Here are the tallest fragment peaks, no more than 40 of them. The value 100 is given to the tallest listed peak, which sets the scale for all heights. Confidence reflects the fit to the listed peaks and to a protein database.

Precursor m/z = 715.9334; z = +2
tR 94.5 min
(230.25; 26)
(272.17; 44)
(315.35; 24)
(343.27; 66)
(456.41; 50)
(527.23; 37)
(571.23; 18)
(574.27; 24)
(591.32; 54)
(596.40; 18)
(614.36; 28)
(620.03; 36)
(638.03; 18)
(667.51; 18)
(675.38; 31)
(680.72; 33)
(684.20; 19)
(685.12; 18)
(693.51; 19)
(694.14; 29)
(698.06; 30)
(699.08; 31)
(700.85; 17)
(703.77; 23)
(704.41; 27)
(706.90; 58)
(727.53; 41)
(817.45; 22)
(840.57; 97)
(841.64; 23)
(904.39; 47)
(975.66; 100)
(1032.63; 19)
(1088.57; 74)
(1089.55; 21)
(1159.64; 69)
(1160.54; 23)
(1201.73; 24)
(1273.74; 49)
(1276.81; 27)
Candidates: {"[TMT6plex]-LIASLIPMTSR": "99%"}
Modified residues: a TMT 6/10/11-plex tag on the N-terminus; Molecular formula: C61[13C]4H116N15[15N]O17S; Precursor error: -0.5 ppm; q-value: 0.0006; Protein match: Transmembrane channel-like protein 5 (TMC5, Q6UXY8); Residues: 353-363; Precursor neutral mass: 1429.852 Da; Order not shown by the fragments: P7-R11
What each peak is:
(230.25; 26) <?>
(272.17; 44) <?>
(315.35; 24) <a1>
(343.27; 66) <b1>
(456.41; 50) <b2>
(527.23; 37) <b3>
(571.23; 18) <?>
(574.27; 24) <y5-NH3>
(591.32; 54) <y5>
(596.40; 18) <b4-H2O>
(614.36; 28) <b4>
(620.03; 36) <?>
(638.03; 18) <?>
(667.51; 18) <?>
(675.38; 31) <?>
(680.72; 33) <?>
(684.20; 19) <?>
(685.12; 18) <?>
(693.51; 19) <?>
(694.14; 29) <?>
(698.06; 30) <?>
(699.08; 31) <?>
(700.85; 17) <?>
(703.77; 23) <?>
(704.41; 27) <y6>
(706.90; 58) <precursor-H2O(2+)>
(727.53; 41) <b5>
(817.45; 22) <y7>
(840.57; 97) <b6>
(841.64; 23) <b6+i>
(904.39; 47) <y8>
(975.66; 100) <y9>
(1032.63; 19) <?>
(1088.57; 74) <y10>
(1089.55; 21) <y10+i>
(1159.64; 69) <?>
(1160.54; 23) <?>
(1201.73; 24) <?>
(1273.74; 49) <?>
(1276.81; 27) <?>

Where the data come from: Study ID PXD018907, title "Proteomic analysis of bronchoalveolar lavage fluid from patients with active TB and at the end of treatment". Sample origin: Homo sapiens. The enzyme used for digestion was trypsin. Fragmentation by CID; spectra measured on Orbitrap Fusion Lumos. Fragment masses are of low resolution, good to about 0.5 m/z.